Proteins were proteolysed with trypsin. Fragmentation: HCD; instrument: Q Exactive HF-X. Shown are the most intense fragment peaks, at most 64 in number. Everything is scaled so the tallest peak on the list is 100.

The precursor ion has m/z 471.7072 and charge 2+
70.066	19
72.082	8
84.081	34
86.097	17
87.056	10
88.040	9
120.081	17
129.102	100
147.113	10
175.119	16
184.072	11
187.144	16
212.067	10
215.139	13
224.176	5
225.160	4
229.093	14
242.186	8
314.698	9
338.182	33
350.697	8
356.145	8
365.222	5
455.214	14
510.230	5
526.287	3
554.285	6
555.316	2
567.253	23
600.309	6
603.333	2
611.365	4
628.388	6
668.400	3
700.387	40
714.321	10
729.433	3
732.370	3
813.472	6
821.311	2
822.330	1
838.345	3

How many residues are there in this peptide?
Number of residues: 8.

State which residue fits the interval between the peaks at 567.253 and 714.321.
The residue mass of phenylalanine (F) is 147.068, which matches the gap of 147.068.

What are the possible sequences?
- NNFGGDYR (confidence 0.99)

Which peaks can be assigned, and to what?
y1 175.119, y2 338.182, y4 510.230, y5 567.253, y6 714.321, b2 229.093, b2-NH3 212.067, a1 87.056, immonium D 88.040, immonium F 120.081

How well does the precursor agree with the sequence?
Against the calculated m/z of 471.7068, the error is +0.7 ppm.